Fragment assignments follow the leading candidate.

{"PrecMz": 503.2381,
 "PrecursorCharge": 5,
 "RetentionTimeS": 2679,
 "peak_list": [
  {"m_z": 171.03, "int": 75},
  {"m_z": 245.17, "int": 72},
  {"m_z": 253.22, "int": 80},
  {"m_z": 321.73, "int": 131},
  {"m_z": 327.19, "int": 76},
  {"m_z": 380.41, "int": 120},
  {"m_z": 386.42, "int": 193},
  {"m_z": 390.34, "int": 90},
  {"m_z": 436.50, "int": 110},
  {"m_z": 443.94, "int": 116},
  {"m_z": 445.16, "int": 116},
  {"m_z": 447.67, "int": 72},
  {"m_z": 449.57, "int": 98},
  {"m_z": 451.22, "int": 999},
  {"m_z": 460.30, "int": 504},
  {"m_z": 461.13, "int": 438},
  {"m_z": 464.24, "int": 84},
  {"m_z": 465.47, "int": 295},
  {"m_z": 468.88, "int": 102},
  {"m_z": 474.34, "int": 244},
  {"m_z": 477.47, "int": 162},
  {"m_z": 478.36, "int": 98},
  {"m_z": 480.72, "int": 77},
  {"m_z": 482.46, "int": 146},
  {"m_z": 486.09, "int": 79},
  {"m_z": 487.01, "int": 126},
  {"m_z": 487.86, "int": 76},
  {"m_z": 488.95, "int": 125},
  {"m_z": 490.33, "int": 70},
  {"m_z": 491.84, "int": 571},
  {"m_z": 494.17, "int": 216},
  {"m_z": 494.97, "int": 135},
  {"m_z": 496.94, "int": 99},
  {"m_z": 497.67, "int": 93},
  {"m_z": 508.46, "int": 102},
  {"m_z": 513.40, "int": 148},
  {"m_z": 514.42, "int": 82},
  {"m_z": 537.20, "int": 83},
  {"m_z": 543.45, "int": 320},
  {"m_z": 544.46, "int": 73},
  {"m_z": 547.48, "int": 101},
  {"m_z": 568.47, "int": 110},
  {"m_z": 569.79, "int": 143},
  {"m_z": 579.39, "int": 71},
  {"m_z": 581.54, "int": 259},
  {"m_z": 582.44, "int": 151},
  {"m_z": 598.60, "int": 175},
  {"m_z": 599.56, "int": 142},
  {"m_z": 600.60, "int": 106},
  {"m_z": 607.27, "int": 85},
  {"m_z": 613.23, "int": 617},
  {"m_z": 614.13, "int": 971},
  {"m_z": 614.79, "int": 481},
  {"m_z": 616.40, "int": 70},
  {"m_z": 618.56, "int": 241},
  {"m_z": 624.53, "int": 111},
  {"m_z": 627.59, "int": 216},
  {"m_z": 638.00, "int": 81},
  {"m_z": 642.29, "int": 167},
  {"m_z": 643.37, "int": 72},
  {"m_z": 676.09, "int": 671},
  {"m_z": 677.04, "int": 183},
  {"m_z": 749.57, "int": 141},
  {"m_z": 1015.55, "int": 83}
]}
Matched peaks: b1 at 171.03, b5++ at 321.73, b2 at 327.19, y10+++ at 380.41, b6++ at 386.42, b7++ at 443.94, y12+++ at 451.22, b3 at 474.34, y4 at 486.09, b8++ at 508.46, y9++ at 513.40, y10++ at 569.79, y15+++ or b9++ at 581.54, y16+++ or b5-H2O at 624.53, y11++ at 627.59, b5 at 642.29, b5 iso1 at 643.37, y12++ at 676.09, y13++ at 749.57, b8 at 1015.55
Peptide: [Carbamidomethyl]-LRFPAEDEFPDLSSHNNHMAK
P(correct): 0.80
Lower-ranked matches: other (0.20)

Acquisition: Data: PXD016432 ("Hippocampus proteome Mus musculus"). The sample originates from Mus musculus. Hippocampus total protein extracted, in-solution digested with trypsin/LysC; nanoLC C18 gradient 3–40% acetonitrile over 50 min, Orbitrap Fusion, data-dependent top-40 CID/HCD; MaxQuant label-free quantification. The proteins underwent trypsin digestion. Acquisition: CID on Orbitrap Fusion ETD. MS2 resolution: low (0.5 m/z tolerance).